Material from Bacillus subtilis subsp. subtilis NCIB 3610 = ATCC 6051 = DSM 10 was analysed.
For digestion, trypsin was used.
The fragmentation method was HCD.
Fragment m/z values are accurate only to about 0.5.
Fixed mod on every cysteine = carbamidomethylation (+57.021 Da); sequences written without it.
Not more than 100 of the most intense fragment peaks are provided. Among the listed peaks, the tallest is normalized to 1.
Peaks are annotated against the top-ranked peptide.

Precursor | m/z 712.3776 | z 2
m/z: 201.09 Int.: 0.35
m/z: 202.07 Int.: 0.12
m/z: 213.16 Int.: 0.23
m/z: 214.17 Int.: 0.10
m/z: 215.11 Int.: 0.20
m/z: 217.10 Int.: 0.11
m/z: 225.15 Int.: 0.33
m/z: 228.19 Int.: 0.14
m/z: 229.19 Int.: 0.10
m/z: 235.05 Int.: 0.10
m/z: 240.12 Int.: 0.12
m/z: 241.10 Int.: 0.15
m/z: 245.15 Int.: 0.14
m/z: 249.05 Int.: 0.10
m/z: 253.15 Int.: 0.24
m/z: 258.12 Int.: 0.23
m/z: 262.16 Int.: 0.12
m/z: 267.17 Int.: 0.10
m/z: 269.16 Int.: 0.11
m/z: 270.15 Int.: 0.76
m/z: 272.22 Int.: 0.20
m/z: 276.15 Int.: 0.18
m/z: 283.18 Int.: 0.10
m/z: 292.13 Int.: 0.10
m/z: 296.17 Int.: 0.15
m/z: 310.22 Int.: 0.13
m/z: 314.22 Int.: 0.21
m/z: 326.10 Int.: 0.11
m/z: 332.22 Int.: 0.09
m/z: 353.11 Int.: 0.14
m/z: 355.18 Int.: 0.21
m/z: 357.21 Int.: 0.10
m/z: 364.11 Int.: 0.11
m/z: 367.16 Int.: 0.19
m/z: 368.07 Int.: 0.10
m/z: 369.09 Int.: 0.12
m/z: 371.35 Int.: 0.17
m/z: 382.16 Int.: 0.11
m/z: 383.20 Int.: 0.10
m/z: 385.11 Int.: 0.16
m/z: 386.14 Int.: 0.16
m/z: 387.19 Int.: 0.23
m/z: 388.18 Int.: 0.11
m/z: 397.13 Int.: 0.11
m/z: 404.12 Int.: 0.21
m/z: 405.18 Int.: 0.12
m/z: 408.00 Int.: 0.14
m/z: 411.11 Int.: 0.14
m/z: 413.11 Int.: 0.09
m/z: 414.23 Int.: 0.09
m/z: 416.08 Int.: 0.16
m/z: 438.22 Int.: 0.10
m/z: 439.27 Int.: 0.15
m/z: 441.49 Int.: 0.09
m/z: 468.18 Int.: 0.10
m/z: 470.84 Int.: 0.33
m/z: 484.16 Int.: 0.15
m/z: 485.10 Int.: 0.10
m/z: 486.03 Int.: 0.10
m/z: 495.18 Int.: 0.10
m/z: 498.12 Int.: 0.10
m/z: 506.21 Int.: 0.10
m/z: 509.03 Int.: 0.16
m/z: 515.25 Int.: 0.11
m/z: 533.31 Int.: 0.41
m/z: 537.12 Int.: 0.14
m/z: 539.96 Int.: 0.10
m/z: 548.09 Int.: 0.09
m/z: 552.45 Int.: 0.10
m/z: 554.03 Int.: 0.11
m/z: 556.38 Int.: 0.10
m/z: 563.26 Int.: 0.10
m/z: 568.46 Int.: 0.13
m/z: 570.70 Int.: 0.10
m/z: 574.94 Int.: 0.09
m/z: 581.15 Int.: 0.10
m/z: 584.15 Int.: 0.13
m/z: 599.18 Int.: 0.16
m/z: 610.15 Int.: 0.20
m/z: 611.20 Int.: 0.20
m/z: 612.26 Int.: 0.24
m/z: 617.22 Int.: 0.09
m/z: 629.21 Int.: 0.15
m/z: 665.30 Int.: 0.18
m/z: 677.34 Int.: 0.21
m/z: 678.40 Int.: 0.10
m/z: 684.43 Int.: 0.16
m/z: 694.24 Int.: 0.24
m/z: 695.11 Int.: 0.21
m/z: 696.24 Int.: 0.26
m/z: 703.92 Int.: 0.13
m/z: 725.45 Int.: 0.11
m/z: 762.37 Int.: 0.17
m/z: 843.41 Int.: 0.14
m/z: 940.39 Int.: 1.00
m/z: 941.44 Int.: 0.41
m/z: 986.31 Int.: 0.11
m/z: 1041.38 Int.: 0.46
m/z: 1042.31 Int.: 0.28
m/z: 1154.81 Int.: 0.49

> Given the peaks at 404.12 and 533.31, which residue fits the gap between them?
Spacing 129.19 -> glutamate (E), residue mass 129.04.

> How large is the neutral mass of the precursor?
Applying (m/z − 1.00728) × 2 yields 1422.741 Da.

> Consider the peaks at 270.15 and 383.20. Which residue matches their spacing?
The difference is 113.05, which corresponds to leucine or isoleucine (L/I), residue mass 113.08.

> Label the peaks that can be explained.
276.15  y2 +EK
404.12  y3 +Q
533.31  y4 +E
696.24  y5 +Y
843.41  y6 +F
940.39  y7 +P
470.84  y7^2
1041.38  y8 +T
270.15  b3 +VAV
383.20  b4 +I
258.12  y2-H2O
386.14  y3-H2O
387.19  y3-NH3
515.25  y4-H2O
563.26  b6-H2O
355.18  a4
941.44  y7 isotope
1042.31  y8 isotope

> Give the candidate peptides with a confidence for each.
VAVITPFYEQEK
Confidence: very high, 99%

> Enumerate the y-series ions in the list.
y2, y3, y4, y5, y6, y7 and y8.